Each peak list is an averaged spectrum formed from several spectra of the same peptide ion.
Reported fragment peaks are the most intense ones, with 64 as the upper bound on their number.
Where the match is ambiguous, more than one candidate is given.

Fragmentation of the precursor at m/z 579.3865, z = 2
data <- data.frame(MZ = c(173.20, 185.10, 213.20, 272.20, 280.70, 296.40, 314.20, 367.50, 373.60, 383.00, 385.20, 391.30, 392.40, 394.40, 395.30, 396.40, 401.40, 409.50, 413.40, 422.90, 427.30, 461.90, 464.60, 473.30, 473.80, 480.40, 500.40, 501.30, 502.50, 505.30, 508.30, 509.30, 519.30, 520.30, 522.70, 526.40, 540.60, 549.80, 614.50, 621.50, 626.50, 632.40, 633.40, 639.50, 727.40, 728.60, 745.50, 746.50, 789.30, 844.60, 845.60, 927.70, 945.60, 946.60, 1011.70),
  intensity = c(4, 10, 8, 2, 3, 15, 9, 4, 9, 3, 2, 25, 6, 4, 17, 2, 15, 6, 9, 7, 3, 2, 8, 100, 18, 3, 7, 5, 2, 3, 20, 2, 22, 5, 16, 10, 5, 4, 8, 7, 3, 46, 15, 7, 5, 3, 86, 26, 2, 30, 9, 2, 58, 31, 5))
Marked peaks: y3 (391.30) | y4 (519.30) | y5 (632.40) | y6 (745.50) | y6^2 (373.60) | y7 (844.60) | y7^2 (422.90) | y8 (945.60) | y8^2 (473.30) | b2 (213.20) | b3 (314.20) | b4 (413.40) | b5 (526.40) | b6 (639.50) | b9 (1011.70) | y8-H2O (927.70) | b4-H2O (395.30) | b5-H2O (508.30) | b6-H2O (621.50) | a2 (185.10) | a4 (385.20) | y3+i (392.40) | b4-H2O+i (396.40) | b5-H2O+i (509.30) | y4+i (520.30) | y5+i (633.40) | y6+i (746.50) | y7+i (845.60) | y8+i (946.60)
Ranked matches:
1) LVTVIIKPFK, 0.99
Modifications: none; Calculated mass: 1156.7584 Da; Explained intensity: 79%; Protein match: Nitrogen regulatory protein GlnK (glnK, P0AC55); Residues whose order the peaks leave open: L1-V2, P8-F9

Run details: The sample was prepared from Escherichia coli. Fragmentation method: CID. Fragment masses are of low resolution, good to about 0.5 m/z.